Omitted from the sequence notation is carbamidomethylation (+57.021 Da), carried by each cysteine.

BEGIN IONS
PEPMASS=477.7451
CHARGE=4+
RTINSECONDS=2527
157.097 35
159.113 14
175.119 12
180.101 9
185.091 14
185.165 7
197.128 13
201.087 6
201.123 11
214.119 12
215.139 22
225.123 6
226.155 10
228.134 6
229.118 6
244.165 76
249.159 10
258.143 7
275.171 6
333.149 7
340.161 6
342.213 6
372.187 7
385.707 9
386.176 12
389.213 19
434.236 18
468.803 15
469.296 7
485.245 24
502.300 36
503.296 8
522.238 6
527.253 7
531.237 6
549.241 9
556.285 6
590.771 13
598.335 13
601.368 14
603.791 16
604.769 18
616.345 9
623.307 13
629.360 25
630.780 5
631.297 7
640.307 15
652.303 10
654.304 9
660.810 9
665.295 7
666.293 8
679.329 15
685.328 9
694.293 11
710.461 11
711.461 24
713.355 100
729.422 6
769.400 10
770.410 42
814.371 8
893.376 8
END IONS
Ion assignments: y2-NH3 = 258.143, y2 = 275.171, b3 = 342.213, y3-NH3 = 372.187, y3 = 389.213, y4 = 502.300, b10^2+ = 531.237, y5 = 601.368, b11^2+ = 604.769, b12^2+ = 654.304
First choice: KNVCGDSDKGFVVINQK
Confidence in the match: 0.90
Could also be: none found
Modifications: only the fixed ones; Elemental formula: C81H134N24O27S; Calculated monoisotopic mass: 1906.9571 Da; Error: -3.0 ppm; Matched intensity: 14%; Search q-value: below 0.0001; Neutral mass: 1906.951 Da

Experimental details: The biological source of the sample is Cricetulus griseus. enzyme=trypsin. Instrument = Orbitrap Eclipse; fragmentation = HCD.